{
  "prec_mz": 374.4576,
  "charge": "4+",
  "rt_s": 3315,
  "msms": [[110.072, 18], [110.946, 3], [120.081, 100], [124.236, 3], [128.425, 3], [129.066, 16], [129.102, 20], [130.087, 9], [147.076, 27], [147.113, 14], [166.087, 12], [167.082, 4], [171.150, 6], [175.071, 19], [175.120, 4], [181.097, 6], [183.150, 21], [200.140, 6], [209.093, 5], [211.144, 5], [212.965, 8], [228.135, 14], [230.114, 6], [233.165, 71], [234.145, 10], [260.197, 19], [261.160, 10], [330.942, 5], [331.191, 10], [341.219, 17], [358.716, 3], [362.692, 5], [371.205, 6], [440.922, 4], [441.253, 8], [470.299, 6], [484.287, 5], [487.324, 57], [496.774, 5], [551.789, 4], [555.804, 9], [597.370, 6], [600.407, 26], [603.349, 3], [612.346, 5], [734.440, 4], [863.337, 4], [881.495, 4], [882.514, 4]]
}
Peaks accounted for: {"147.113": "y1 +K", "234.145": "y2 +S", "371.205": "y3 +H", "484.287": "y4 +L", "597.370": "y5 +L", "734.440": "y6 +H", "881.495": "y7 +F", "441.253": "y7++", "555.804": "y9++ +TQ", "612.346": "y10++ +L", "440.922": "y11+++ +P", "330.942": "y11++++", "175.071": "b2 +SS", "129.102": "y1-H2O", "130.087": "y1-NH3", "358.716": "y6-H2O++", "496.774": "y8-NH3++", "603.349": "y10-H2O++", "147.076": "a2", "183.150": "int. PL-CO", "211.144": "int. PL", "230.114": "int. TQ", "110.072": "immonium H", "120.081": "immonium F"}
Suggested sequence: SSPLTQFHLLHSK
Confidence in the match: 0.99
Mass error: +1.5 ppm
Matched intensity: 50%
Bonds covered: 10 of 12
Protein match: AP-2 complex subunit alpha-2 (AP2A2, Q0VCK5)
Location: 517-529
Order not fixed by the main ion series: T5-Q6

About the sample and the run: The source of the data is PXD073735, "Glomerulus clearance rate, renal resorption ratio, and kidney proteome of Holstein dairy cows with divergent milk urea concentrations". Biological source: Bos taurus. Recorded for this sample: strain: German Holstein; material: kidney cortex and medulla; medium: total mixed ration, 15% crude protein. Peptides were generated by digestion with trypsin. Run on Q Exactive HF.